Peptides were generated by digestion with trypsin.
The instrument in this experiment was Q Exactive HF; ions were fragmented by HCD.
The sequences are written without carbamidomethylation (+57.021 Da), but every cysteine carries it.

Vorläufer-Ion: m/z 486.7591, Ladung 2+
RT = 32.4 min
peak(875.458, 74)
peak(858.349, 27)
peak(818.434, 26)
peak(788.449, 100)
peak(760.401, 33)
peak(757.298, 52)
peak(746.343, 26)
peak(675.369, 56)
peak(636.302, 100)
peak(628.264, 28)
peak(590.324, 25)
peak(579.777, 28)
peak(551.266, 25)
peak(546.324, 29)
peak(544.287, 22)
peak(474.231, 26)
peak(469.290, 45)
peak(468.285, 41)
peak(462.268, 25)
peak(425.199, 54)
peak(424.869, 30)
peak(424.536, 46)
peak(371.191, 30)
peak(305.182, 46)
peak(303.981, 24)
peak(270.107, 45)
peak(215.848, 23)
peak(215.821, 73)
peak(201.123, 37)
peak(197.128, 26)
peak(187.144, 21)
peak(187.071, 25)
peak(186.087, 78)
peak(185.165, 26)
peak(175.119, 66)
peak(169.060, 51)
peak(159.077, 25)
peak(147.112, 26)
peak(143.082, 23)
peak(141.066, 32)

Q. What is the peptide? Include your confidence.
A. {"PGDLQLSSR": "high"}

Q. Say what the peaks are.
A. 875.458 = y8, 175.119 = y1, 270.107 = b3, 818.434 = y7, 590.324 = y5, 462.268 = y4

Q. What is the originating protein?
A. Modulator of VRAC current 1 (MLC1, A0AAA9TA82), residues 35 to 43.